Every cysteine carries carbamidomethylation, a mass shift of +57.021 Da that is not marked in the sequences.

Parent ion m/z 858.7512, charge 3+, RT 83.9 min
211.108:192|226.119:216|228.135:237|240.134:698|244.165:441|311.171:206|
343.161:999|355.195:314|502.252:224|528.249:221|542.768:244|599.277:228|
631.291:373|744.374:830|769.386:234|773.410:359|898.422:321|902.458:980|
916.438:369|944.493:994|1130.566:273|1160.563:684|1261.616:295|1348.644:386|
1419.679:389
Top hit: ATASGSAAAVEPAAASTSETVLEEEPK
Est. probability: 0.90
Elemental formula: C107H176N28O45
Precursor mass error: -1.0 ppm
Source protein: CS domain-containing protein (CHLRE_17g711650v5, A0A2K3CPM2)
Position in protein: 142-168
Measured neutral mass: 2573.232 Da
Order not fixed by the main ion series: A1-E11, P12-A14, S18-E19, T20-V21, P26-K27
Interpreted peaks:
244.165: y2 +PK
502.252: y4 +EE
631.291: y5 +E
744.374: y6 +L
944.493: y8 +TV
1160.563: y10 +SE
1261.616: y11 +T
1348.644: y12 +S
1419.679: y13 +A
916.438: b11
355.195: y3-H2O
226.119: b3-H2O
599.277: b8-H2O
769.386: b10-H2O
898.422: b11-H2O
240.134: int(PAA)
311.171: int(PAAA)

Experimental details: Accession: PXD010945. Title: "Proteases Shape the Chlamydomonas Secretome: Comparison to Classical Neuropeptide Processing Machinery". The sample was prepared from Chlamydomonas reinhardtii. Soluble secretome of mating Chlamydomonas reinhardtii gametes (plus and minus mixed) was analysed to find proteases and cleaved extracellular matrix proteins such as pherophorins. Proteins were fractionated by SDS-PAGE gel slices and identified by LC-MS/MS. Runs are replicate secretome preparations without a comparison between conditions. Experimental condition: material: soluble secretome of mating gametes; extract: SDS-PAGE gel slice, tryptic digest. Cleavage enzyme: trypsin. Acquired on Orbitrap Fusion.